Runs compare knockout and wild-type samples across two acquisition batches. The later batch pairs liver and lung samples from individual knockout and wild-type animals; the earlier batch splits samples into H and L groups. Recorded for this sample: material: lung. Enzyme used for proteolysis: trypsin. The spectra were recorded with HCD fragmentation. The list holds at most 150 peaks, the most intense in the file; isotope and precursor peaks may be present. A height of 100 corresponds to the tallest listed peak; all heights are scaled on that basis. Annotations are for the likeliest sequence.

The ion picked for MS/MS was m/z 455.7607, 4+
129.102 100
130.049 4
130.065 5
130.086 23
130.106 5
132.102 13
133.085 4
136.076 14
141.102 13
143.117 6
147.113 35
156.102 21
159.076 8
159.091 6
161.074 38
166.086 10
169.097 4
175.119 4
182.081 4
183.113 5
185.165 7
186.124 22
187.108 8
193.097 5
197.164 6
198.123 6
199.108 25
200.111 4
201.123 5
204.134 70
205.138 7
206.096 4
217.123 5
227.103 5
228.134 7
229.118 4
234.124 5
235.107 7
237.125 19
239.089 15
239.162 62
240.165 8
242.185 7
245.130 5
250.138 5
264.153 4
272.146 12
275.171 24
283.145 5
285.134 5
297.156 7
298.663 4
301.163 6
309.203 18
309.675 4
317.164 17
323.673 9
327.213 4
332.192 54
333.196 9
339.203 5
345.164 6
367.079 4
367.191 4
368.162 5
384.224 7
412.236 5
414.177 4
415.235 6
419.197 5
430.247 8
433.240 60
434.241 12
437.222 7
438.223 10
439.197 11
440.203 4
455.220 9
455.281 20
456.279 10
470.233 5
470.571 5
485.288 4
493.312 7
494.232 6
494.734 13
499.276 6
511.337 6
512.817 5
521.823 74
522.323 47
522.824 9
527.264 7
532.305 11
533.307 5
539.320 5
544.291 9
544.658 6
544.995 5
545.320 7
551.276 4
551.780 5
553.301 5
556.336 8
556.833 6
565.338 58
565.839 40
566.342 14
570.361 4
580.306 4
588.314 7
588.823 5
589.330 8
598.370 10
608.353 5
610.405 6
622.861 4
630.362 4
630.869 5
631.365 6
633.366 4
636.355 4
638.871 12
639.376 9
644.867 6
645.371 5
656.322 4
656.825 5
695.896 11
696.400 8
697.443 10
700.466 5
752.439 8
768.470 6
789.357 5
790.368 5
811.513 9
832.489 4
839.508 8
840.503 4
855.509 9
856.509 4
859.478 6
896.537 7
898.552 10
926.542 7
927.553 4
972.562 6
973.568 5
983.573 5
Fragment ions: 129.10 [y1-H2O], 130.09 [y1-NH3], 147.11 [y1], 159.08 [TG internal], 161.07 [a1], 183.11 [VT-H2O internal], 186.12 [y2-H2O], 187.11 [y2-NH3], 201.12 [VT internal], 204.13 [y2], 205.14 [y2 iso1], 217.12 [y5++], 228.13 [LN internal], 235.11 [FS internal], 242.19 [KL internal], 275.17 [y3], 317.16 [b2], 327.21 [GLR internal], 332.19 [y4], 333.20 [y4 iso1], 412.24 [b3-H2O], 415.24 [y5-H2O], 430.25 [b3], 433.24 [y5], 434.24 [y5 iso1], 493.31 [y10++], 512.82 [y11-H2O++], 521.82 [y11++], 522.32 [y11++ iso1], 522.82 [y11++ iso2], 527.26 [b4-NH3], 532.31 [y6], 533.31 [y6 iso1], 544.29 [b4], 544.66 [y16+++], 545.00 [y16+++ iso1], 556.34 [y12-H2O++], 556.83 [y12-H2O++ iso1], 565.34 [y12++], 565.84 [y12++ iso1], 566.34 [y12++ iso2], 588.31 [b10++], 630.36 [y13-NH3++], 630.87 [y13-NH3++ iso1], 631.37 [y13-NH3++ iso2], 636.36 [b11-NH3++], 638.87 [y13++], 639.38 [y13++ iso1], 644.87 [b11++], 645.37 [b11++ iso1], 695.90 [y14++], 696.40 [y14++ iso1], 752.44 [y15++], 855.51 [y9-NH3], 856.51 [y9-NH3 iso1]
Ranking:
- [Carbamidomethyl]-MKLNFSGLRALVTGAGK	fairly confident
Chemical formula: C80H138N24O22S; Calculated mass: 1819.0138 Da; Precursor error: -0.1 ppm; Matched intensity: 57%; Cleavages seen: 14 of 16; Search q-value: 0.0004; Neutral mass: 1819.014 Da; Order not shown by the fragments: L8-A10